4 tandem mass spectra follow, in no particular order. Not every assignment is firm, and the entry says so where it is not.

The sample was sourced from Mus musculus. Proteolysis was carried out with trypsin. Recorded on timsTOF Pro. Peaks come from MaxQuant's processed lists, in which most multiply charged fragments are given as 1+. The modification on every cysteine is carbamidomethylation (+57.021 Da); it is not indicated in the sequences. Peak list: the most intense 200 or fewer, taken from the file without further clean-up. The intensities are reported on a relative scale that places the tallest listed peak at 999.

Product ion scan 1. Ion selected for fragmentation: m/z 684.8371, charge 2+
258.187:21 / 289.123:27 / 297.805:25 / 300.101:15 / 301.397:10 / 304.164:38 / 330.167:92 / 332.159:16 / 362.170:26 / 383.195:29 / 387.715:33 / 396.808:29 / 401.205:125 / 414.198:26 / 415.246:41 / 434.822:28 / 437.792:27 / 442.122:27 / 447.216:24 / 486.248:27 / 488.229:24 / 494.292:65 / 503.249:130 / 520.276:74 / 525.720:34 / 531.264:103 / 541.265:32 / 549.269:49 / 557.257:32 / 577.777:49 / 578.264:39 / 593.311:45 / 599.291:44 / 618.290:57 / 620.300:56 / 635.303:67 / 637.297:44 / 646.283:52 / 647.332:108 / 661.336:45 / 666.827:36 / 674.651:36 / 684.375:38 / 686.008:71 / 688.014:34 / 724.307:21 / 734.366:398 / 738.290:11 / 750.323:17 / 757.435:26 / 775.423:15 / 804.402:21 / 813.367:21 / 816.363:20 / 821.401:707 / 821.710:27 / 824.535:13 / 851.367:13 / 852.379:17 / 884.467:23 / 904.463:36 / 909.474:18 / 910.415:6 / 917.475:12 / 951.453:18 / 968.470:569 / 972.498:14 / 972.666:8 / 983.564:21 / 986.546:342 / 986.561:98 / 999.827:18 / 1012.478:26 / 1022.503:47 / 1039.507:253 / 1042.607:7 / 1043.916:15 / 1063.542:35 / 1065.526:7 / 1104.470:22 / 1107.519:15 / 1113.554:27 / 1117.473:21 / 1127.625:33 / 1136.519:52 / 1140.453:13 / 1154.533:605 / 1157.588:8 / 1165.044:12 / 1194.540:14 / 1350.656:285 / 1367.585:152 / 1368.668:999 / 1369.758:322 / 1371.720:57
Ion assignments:
304.164: y2 +ER
647.332: y4 +EK[hydroxyisobutyryl]
734.366: y5 +S
821.401: y6 +S
968.470: y7 +F
1039.507: y8 +A
1154.533: y9 +D
577.777: y9 2+
330.167: b3 +TLD
401.205: b4 +A
635.303: b6 +FS
851.367: b8 +SE
1065.526: b9 +K[hydroxyisobutyryl]
1194.540: b10 +E
951.453: y7-NH3
1136.519: y9-H2O
383.195: b4-H2O
1368.668: prec
Top candidate: TLDAFSSEK[hydroxyisobutyryl]ER
Posterior probability: 90%
Error: +2.0 ppm
Backbone bonds with an ion: 9 of 10

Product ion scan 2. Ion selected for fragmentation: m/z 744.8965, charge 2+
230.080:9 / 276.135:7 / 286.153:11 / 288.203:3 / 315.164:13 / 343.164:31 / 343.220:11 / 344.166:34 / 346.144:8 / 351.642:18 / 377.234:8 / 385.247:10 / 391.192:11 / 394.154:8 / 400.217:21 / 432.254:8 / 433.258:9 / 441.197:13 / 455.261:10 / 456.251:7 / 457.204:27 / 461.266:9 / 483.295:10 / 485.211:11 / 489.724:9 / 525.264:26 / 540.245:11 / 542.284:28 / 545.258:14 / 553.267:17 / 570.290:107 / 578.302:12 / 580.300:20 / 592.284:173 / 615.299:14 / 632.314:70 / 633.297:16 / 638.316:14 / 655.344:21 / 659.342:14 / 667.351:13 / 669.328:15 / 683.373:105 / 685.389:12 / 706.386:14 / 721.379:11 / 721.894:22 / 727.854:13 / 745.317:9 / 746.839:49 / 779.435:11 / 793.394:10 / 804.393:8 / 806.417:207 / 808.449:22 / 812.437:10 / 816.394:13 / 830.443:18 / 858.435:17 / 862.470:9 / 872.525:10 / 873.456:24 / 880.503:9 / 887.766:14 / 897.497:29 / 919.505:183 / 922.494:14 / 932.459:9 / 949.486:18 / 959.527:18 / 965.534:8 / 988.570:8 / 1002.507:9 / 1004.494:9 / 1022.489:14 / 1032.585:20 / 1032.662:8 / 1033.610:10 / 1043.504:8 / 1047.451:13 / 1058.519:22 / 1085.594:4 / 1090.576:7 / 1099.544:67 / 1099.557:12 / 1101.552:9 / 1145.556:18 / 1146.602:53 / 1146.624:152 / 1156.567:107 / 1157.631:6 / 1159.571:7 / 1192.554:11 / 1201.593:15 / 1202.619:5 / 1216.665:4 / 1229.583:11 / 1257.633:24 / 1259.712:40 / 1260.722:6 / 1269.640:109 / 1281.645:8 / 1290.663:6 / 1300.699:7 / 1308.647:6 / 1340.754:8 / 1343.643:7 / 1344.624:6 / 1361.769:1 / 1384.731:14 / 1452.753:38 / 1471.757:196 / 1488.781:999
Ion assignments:
288.203: y2 +IR
432.254: y4 +GS
592.284: y5 +C
806.417: y6 +K[hydroxyisobutyryl]
919.505: y7 +L
1032.585: y8 +L
1146.624: y9 +N
1259.712: y10 +I
230.080: b2 +ND
343.164: b3 +I
457.204: b4 +N
570.290: b5 +L
683.373: b6 +L
897.497: b7 +K[hydroxyisobutyryl]
1201.593: b10 +CGS
553.267: b5-NH3
315.164: a3
1488.781: prec
1260.722: y10 iso1
Top candidate: NDINLLK[hydroxyisobutyryl]CGSIR
Posterior probability: 90%
Error: +1.2 ppm
Backbone bonds with an ion: 8 of 11

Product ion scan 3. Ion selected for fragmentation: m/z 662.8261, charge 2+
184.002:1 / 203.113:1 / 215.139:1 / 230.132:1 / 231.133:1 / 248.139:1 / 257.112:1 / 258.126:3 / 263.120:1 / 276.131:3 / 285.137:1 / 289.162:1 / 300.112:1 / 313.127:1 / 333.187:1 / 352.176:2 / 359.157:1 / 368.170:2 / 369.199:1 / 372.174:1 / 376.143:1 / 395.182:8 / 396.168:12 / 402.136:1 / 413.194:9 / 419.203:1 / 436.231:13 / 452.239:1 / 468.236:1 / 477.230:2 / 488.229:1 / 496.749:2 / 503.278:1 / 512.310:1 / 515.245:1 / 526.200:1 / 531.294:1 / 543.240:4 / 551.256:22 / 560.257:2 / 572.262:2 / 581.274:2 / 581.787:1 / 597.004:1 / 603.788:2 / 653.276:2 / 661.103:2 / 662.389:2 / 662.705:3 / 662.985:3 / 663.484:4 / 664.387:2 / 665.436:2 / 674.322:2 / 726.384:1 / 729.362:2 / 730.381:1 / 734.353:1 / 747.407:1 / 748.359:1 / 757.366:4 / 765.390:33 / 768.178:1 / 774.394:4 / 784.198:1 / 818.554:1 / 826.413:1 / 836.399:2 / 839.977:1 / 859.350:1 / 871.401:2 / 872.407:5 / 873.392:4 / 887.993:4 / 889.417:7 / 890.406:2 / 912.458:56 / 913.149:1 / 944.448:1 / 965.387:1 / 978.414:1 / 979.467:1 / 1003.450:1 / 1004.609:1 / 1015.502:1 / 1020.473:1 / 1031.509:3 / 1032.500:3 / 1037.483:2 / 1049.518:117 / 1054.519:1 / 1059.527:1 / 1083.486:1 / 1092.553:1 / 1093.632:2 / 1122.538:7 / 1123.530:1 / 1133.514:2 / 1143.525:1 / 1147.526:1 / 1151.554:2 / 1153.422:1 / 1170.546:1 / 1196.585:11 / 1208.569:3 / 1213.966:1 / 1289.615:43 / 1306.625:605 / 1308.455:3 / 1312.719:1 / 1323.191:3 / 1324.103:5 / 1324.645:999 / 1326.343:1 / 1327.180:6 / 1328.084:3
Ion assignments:
289.162: y2 +NR
436.231: y3 +F
551.256: y4 +D
765.390: y5 +K[hydroxyisobutyryl]
912.458: y6 +F
1049.518: y7 +H
1196.585: y8 +F
413.194: b3 +QFH
560.257: b4 +F
774.394: b5 +K[hydroxyisobutyryl]
889.417: b6 +D
419.203: y3-NH3
748.359: y5-NH3
1031.509: y7-H2O
258.126: b2-H2O
395.182: b3-H2O
396.168: b3-NH3
543.240: b4-NH3
757.366: b5-NH3
1133.514: b8-NH3
248.139: a2
1324.645: prec
Top candidate: QFHFK[hydroxyisobutyryl]DFNR
Posterior probability: 40%
Other contenders: another sequence or form - 60%

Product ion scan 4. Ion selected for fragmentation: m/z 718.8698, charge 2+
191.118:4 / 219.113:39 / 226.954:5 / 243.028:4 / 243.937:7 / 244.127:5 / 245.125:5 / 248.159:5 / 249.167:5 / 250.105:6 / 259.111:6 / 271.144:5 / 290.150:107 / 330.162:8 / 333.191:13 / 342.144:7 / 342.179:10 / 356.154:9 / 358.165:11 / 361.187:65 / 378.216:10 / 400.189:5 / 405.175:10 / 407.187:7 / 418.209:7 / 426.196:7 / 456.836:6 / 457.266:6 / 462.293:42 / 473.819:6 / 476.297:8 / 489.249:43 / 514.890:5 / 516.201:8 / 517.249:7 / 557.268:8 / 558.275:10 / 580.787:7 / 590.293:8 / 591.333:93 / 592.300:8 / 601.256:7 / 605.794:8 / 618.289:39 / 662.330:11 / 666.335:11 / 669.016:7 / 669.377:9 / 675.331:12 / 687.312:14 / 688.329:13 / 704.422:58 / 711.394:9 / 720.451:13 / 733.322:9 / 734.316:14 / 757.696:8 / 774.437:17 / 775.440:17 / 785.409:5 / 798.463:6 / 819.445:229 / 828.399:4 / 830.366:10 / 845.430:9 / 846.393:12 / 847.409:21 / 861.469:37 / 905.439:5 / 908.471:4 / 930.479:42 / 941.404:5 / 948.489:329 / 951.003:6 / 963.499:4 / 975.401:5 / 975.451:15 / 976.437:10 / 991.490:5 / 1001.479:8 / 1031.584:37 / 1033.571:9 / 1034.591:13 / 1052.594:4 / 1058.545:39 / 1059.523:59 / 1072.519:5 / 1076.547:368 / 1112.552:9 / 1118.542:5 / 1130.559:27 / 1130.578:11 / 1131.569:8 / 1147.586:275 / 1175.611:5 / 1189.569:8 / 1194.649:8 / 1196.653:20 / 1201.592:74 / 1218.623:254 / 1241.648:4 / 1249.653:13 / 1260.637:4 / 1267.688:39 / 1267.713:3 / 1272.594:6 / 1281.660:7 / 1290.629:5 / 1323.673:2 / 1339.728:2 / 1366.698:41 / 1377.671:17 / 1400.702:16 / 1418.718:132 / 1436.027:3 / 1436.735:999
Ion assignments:
248.159: y2 +TK
462.293: y3 +K[hydroxyisobutyryl]
591.333: y4 +E
704.422: y5 +L
819.445: y6 +D
948.489: y7 +E
1076.547: y8 +Q
1147.586: y9 +A
1218.623: y10 +A
219.113: b2 +AF
290.150: b3 +A
361.187: b4 +A
489.249: b5 +Q
618.289: b6 +E
733.322: b7 +D
846.393: b8 +L
975.451: b9 +E
1189.569: b10 +K[hydroxyisobutyryl]
1290.629: b11 +T
930.479: y7-H2O
1058.545: y8-H2O
1059.523: y8-NH3
1130.559: y9-NH3
1201.592: y10-NH3
601.256: b6-NH3
191.118: a2
333.191: a4
590.293: a6
1436.735: prec
418.209: internal FAAQ
457.266: internal LEK[hydroxyisobutyryl]
1131.569: y9-NH3 iso1
Top candidate: AFAAQEDLEK[hydroxyisobutyryl]TK
Posterior probability: 90%
Error: +3.9 ppm
Backbone bonds with an ion: 10 of 11